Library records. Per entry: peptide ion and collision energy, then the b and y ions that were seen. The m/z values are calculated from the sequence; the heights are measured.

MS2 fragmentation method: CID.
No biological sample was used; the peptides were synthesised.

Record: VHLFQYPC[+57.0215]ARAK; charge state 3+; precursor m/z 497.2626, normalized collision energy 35
237.135: 18.0 "b2", 313.176: 1.0 "b5 2+", 350.219: 7.0 "b3", 351.689: 17.0 "y6 2+"
394.708: 1.0 "b6 2+", 433.221: 3.0 "y7 2+", 445.288: 2.0 "y4", 570.785: 12.0 "y9 2+"
605.319: 4.0 "y5", 625.346: 12.0 "b5", 627.327: 100.0 "y10 2+", 672.338: 2.0 "b11 2+"
695.856: 6.0 "y11 2+", 702.372: 19.0 "y6", 788.409: 7.0 "b6", 865.435: 2.0 "y7"

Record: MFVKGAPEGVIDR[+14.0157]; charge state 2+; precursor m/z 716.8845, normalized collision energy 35
279.116: 13.0 "b2", 378.185: 13.0 "b3", 417.246: 2.0 "y3", 506.280: 5.0 "b4"
516.314: 1.0 "y4", 528.296: 33.0 "y10 2+", 563.301: 6.0 "b5", 573.336: 8.0 "y5"
577.830: 23.0 "y11 2+", 634.338: 30.0 "b6", 651.364: 4.0 "y12 2+", 702.378: 2.0 "y6"
799.431: 71.0 "y7", 860.433: 4.0 "b8", 870.468: 16.0 "y8", 917.455: 2.0 "b9"
927.489: 100.0 "y9", 1016.523: 2.0 "b10", 1055.584: 14.0 "y10", 1129.607: 1.0 "b11"
1154.653: 3.0 "y11", 1244.634: 7.0 "b12"

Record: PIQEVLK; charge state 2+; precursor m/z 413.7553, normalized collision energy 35
147.113: 23.0 "y1", 211.144: 3.0 "b2", 260.197: 23.0 "y2", 308.687: 1.0 "y5 2+"
339.203: 2.0 "b3", 359.265: 4.0 "y3", 365.229: 2.0 "y6 2+", 468.245: 15.0 "b4"
488.308: 29.0 "y4", 567.314: 44.0 "b5", 616.366: 2.0 "y5", 680.398: 20.0 "b6"
729.451: 100.0 "y6"

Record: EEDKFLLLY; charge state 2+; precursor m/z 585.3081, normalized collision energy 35
182.081: 63.8 "y1", 259.092: 4.3 "b2", 295.165: 100.0 "y2", 374.119: 2.1 "b3"
408.249: 29.8 "y3", 438.229: 6.4 "b7 2+", 494.771: 87.3 "b8 2+", 502.214: 4.3 "b4"
521.333: 10.6 "y4", 668.402: 10.6 "y5", 762.367: 14.9 "b6", 796.497: 4.3 "y6"
875.451: 66.0 "b7", 911.524: 12.8 "y7", 988.535: 70.2 "b8"

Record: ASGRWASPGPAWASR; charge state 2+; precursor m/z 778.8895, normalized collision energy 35
262.151: 5.4 "y2", 333.188: 8.1 "y3", 372.199: 24.3 "b4", 407.204: 8.1 "b8 2+"
421.219: 5.4 "y8 2+", 464.735: 5.4 "y9 2+", 484.241: 8.1 "b10 2+", 500.254: 5.4 "y10 2+"
519.267: 21.6 "y4", 558.278: 10.8 "b5", 590.305: 10.8 "y5", 593.294: 5.4 "y11 2+"
612.799: 13.5 "b12 2+", 629.315: 27.0 "b6", 648.318: 37.8 "b13 2+", 671.344: 24.3 "y12 2+"
687.357: 21.6 "y6", 691.834: 8.1 "b14 2+", 699.855: 21.6 "y13 2+", 716.347: 45.9 "b7"
743.371: 27.0 "y14 2+", 744.379: 27.0 "y7", 813.400: 8.1 "b8", 841.432: 100.0 "y8"
870.422: 13.5 "b9", 928.464: 51.4 "y9", 967.474: 5.4 "b10", 999.501: 37.8 "y10"
1038.512: 24.3 "b11", 1185.580: 51.4 "y11", 1224.591: 10.8 "b12", 1295.628: 10.8 "b13"
1382.660: 18.9 "b14"

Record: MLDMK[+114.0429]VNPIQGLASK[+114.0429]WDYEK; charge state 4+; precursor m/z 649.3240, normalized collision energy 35
245.132: 14.0 "b2", 276.155: 3.0 "y2", 357.170: 3.0 "y7 3+", 360.159: 12.0 "b3"
367.172: 3.0 "b5 2+", 370.666: 3.0 "y5 2+", 380.849: 1.0 "y8 3+", 416.706: 3.0 "b6 2+"
418.544: 1.0 "y9 3+", 437.551: 2.0 "y10 3+", 439.219: 16.0 "y3", 473.728: 15.0 "b7 2+"
480.237: 2.0 "y11 3+", 491.199: 10.0 "b4", 517.932: 4.0 "y12 3+", 522.254: 12.0 "b8 2+"
535.251: 14.0 "y7 2+", 550.282: 52.0 "y13 3+", 554.246: 15.0 "y4", 570.770: 16.0 "y8 2+"
578.796: 15.0 "b9 2+", 588.297: 45.0 "y14 3+", 618.990: 8.0 "b15 3+", 621.320: 28.0 "y15 3+"
627.312: 11.0 "y9 2+", 642.826: 1.0 "b10 2+", 655.822: 4.0 "y10 2+", 671.336: 2.0 "b11 2+"
681.017: 5.0 "b16 3+", 702.032: 33.0 "y16 3+", 719.359: 3.0 "b17 3+", 719.852: 39.0 "y11 2+"
727.878: 6.0 "b12 2+", 733.337: 11.0 "b5", 740.325: 27.0 "y5", 745.712: 37.0 "y17 3+"
763.397: 4.0 "b13 2+", 773.714: 7.0 "b18 3+", 776.394: 10.0 "y12 2+", 784.055: 100.0 "y18 3+"
806.913: 4.0 "b14 2+", 816.728: 20.0 "b19 3+", 821.749: 31.0 "y19 3+", 824.920: 90.0 "y13 2+"
832.406: 19.0 "b6", 881.942: 32.0 "y14 2+", 927.982: 2.0 "b15 2+", 931.476: 23.0 "y15 2+"
946.448: 12.0 "b7", 982.463: 2.0 "y6", 1043.501: 2.0 "b8", 1052.545: 4.0 "y16 2+"
1069.495: 4.0 "y7", 1118.065: 1.0 "y17 2+", 1140.532: 6.0 "y8", 1156.585: 1.0 "b9"
1310.638: 2.0 "y10"

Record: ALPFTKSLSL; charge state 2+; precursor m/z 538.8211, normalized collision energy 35
185.128: 3.0 "b2", 219.134: 2.0 "y2", 446.761: 100.0 "y8 2+", 473.274: 3.0 "b9 2+"
547.345: 2.0 "y5", 648.393: 4.0 "y6", 795.461: 2.0 "y7", 858.508: 3.0 "b8"
892.514: 17.0 "y8", 945.540: 2.0 "b9"